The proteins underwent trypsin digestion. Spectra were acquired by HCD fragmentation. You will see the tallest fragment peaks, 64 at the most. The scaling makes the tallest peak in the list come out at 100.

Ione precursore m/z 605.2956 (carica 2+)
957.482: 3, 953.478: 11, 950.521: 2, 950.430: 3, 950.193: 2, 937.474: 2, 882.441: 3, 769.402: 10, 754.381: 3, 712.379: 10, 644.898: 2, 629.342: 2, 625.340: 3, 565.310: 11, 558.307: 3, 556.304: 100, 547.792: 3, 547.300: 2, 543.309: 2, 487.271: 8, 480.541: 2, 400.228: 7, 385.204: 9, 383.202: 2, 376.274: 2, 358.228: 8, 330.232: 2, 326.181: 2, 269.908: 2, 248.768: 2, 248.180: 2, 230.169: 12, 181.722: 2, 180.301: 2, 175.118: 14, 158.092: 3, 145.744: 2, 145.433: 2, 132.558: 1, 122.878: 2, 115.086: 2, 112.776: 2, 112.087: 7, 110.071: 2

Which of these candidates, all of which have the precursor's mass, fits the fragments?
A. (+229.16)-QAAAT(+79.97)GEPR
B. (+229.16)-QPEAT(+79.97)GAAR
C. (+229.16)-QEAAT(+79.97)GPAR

(C)

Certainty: 99%
Fragment matches: 175.118 y1, 400.228 y4, 358.228 b1, 487.271 b2, 558.307 b3, 629.342 b4, 158.092 y1-NH3, 326.181 y3-NH3, 383.202 y4-NH3, 625.340 y7-H3PO4, 754.381 y8-H3PO4, 712.379 b5-H3PO4, 769.402 b6-H3PO4, 330.232 a1, 556.304 precursor-H3PO4²⁺, 112.087 imm(R-NH3), 230.169 intact tag